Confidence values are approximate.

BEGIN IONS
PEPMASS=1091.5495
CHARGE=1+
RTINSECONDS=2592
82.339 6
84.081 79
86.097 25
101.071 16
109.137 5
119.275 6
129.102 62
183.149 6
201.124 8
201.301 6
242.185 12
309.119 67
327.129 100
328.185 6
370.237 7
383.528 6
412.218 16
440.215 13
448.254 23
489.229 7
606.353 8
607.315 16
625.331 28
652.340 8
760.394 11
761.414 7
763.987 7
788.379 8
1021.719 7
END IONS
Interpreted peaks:
y5	652.340
b3	327.129
b4	440.215
b6	625.331
b7	788.379
b6-H2O	607.315
a4	412.218
a7	760.394
int KGYV	448.254
Imm-K-NH3	84.081
Imm-L/I	86.097
Imm-Q	101.071
What it could be:
- (-17.03)-QSQIKGYVW | 98%
Modifications: cyclisation to pyroglutamate on the N-terminus
Precursor mass error: -2.3 ppm
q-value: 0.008
Source protein: Gamma-secretase subunit PEN-2 (PSENEN, Q9NZ42)
Taxon: Homo sapiens
Neutral mass: 1090.542 Da

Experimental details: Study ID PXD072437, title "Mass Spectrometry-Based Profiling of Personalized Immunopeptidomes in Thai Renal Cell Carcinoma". Organism(s): Homo sapiens. Conditions of this sample: material: kidney tumour tissue; clinical group: renal cell carcinoma; extract: HLA class I immunopeptides (W6/32 immunoprecipitation); fraction: 4. These are peptides measured without any protease digest. Instrument = Q Exactive HF.